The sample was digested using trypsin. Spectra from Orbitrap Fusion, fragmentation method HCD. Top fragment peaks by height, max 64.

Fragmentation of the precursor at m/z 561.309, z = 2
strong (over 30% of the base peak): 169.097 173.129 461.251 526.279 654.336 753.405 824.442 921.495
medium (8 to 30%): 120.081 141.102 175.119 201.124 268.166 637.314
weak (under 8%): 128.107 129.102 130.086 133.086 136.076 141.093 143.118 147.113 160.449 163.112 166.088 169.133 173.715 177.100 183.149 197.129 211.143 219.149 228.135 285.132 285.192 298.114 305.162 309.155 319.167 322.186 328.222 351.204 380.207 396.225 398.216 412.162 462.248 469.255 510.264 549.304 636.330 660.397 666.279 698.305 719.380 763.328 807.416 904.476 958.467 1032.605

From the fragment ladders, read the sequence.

The 2+ precursor ion, m/z 561.309, has neutral mass 1120.603 Da.

Take water plus a proton (19.018) as the start and read the y series from the C-terminus:
y1 175.119: +156.101 = R
y2 322.186: +147.067 = F
y3 469.255: +147.069 = F
y4 526.279: +57.024 = G
y5 654.336: +128.057 = Q
y6 753.405: +99.069 = V
y7 824.442: +71.037 = A
y8 921.495: +97.053 = P
Last y -> MH+ (whole peptide): 200.12 = a gap, perhaps L/I + S, or T + V

The steps fix <200.12>PAVQGFFR, where a mass stands for residues that they leave open.

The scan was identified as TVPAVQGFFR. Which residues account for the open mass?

TV weighs 200.116, for the gap of 200.12.
Calculated mass 1120.603 Da; observed 1120.603 Da.

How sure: firm
Assigned peaks:
ion	m/z
imm F	120.081
int(PA-CO)	141.102
int(PA)	169.097
int(VP-CO)	169.133
a2	173.129
y1	175.119
int(VP)	197.129
b2	201.124
int(VQ)	228.135
int(VPA)	268.166
y2-NH3	305.162
y2	322.186
b4-H2O	351.204
int(PAVQ)	396.225
y8(2+)	461.251
y3	469.255
y4	526.279
b7-NH3	636.330
y5-NH3	637.314
y5	654.336
y6	753.405
y7-NH3	807.416
y7	824.442
y8-NH3	904.476
y8	921.495